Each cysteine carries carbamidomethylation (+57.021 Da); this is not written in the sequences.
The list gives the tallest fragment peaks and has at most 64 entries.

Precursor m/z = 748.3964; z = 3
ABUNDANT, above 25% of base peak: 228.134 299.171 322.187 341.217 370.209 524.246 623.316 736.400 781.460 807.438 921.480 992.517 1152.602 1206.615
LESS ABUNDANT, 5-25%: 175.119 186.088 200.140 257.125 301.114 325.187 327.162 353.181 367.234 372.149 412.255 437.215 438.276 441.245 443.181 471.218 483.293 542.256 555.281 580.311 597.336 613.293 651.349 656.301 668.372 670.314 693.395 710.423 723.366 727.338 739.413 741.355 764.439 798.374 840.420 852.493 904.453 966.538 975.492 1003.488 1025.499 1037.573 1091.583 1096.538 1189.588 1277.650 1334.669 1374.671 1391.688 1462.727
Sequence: INLAAGGLAAGGADVANALVSDFR
Match confidence: firm
Mods: none; Calculated mass: 2242.1706 Da; Error: -1.4 ppm; Protein match: Oligopeptide transporter (SMACR_00272, A0A8S9A443); Residues: 156-179; Species: Sordaria macrospora
What each peak is: 175.119 is y1 | 186.088 is int. AN | 200.140 is a2 | 228.134 is b2 | 257.125 is int. ANA | 299.171 is int. NLA | 301.114 is int. GGAD | 322.187 is y2 | 341.217 is b3 | 370.209 is int. NLAA | 412.255 is b4 | 437.215 is y3 | 483.293 is b5 | 524.246 is y4 | 580.311 is b7-NH3 | 597.336 is b7 | 623.316 is y5 | 693.395 is b8-NH3 | 710.423 is b8 | 736.400 is y6 | 781.460 is b9 | 807.438 is y7 | 852.493 is b10 | 904.453 is y8-NH3 | 921.480 is y8 | 966.538 is b12 | 975.492 is y9-NH3 | 992.517 is y9 | 1037.573 is b13 | 1091.583 is y10 | 1152.602 is b14 | 1189.588 is y11-NH3 | 1206.615 is y11 | 1277.650 is y12 | 1334.669 is y13 | 1374.671 is y14-NH3 | 1391.688 is y14 | 1462.727 is y15

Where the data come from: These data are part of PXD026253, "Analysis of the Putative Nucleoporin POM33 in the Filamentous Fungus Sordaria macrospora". The sample was obtained from Sordaria macrospora. Sample details: material: mycelium; medium: biomalt maize medium (BMM), liquid; time: 3 days growth; extract: anti-TagRFP-T pulldown, in-gel tryptic digest. Cleavage enzyme: trypsin. The measurements were made on Q Exactive HF. These are deconvoluted peaks, so an ion of higher charge, the precursor included, can appear at its 1+ m/z.